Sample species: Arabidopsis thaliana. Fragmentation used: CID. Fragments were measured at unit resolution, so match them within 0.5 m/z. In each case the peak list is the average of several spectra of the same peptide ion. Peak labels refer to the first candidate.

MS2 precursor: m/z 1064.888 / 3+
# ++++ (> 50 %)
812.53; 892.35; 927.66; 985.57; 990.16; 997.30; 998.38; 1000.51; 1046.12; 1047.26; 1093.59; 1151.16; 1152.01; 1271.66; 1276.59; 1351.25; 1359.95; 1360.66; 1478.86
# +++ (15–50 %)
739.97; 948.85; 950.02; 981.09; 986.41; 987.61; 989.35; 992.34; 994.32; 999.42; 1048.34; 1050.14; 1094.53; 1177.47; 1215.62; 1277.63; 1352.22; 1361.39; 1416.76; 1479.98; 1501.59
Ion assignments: 812.53 [y7]; 927.66 [y8 +D]; 1478.86 [y13]; 1093.59 [y20++]; 1151.16 [y21++ +N[Deamidated]]; 1215.62 [y22++ +E]; 1359.95 [y24++ +C[Carbamidomethyl]Q]; 1501.59 [y27++ +AVI]; 892.35 [b7]; 1177.47 [b10 +N[Deamidated]GL]; 1276.59 [b11 +V]; 1277.63 [b11 isotope]; 1479.98 [y13 isotope]
Best candidate: [Dimethyl]-YAVIC[Carbamidomethyl]QEN[Deamidated]GLVPIVEPEILVDGSHDIQK[Dimethyl]
Certainty: 90%
Alternative assignments: none
Explained intensity: 34%
Bond coverage: 10 of 27
Order taken from the database: A2-I4, C5-Q6, G9-L10, P12-E15, P16-V20, G22-K28